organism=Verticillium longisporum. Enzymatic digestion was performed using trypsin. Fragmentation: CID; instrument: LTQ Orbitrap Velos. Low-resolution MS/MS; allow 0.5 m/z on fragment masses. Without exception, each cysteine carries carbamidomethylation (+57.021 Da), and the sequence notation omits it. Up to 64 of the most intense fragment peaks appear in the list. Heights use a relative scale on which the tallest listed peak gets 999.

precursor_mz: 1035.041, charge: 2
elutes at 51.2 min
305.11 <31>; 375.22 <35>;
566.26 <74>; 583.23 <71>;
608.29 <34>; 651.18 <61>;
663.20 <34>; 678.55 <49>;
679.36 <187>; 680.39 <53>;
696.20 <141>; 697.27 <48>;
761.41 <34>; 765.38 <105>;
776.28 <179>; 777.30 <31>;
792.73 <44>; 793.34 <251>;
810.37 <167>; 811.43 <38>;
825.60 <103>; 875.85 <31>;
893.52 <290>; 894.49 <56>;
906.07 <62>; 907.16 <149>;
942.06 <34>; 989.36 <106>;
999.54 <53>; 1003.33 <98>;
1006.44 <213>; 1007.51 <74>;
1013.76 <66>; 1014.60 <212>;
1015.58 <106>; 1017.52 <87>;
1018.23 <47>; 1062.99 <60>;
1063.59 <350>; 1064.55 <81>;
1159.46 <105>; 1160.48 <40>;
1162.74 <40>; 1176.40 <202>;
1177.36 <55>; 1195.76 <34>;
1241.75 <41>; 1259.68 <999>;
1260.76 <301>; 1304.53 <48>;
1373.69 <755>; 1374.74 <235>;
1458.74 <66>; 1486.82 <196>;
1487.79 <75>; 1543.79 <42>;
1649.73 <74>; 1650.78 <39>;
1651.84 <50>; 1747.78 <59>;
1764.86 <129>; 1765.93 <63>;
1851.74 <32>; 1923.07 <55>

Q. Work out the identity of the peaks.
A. 305.11 is y3 | 566.26 is b5-NH3 | 583.23 is b5 | 679.36 is b6-NH3 | 680.39 is b6-NH3 iso1 | 696.20 is b6 | 697.27 is b6 iso1 | 765.38 is y7 | 793.34 is b7-NH3 | 810.37 is b7 | 811.43 is b7 iso1 | 825.60 is y15(2+) | 893.52 is y8 | 894.49 is y8 iso1 | 907.16 is y16(2+) | 989.36 is b9-NH3 | 999.54 is y18(2+) | 1006.44 is b9 or y9 | 1063.59 is y10 | 1064.55 is y10 iso1 | 1159.46 is b11-NH3 | 1160.48 is b11-NH3 iso1 | 1162.74 is y11 | 1176.40 is b11 | 1177.36 is b11 iso1 | 1241.75 is y12-H2O | 1259.68 is y12 | 1260.76 is y12 iso1 | 1304.53 is b12 | 1373.69 is y13 | 1374.74 is y13 iso1 | 1486.82 is y14 | 1487.79 is y14 iso1 | 1649.73 is y15 | 1650.78 is y15 iso1 | 1651.84 is b15 | 1747.78 is b16-NH3 | 1764.86 is b16 | 1765.93 is b16 iso1 | 1923.07 is b18

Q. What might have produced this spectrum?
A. ANAYYINPVGIQSM[Oxidation]ILSAK
Posterior probability: 99%

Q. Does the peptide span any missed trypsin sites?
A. None.

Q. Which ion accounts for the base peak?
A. That's y12 at m/z 1259.68, in other words the last 12 residues (PVGIQSMILSAK), charge 1+.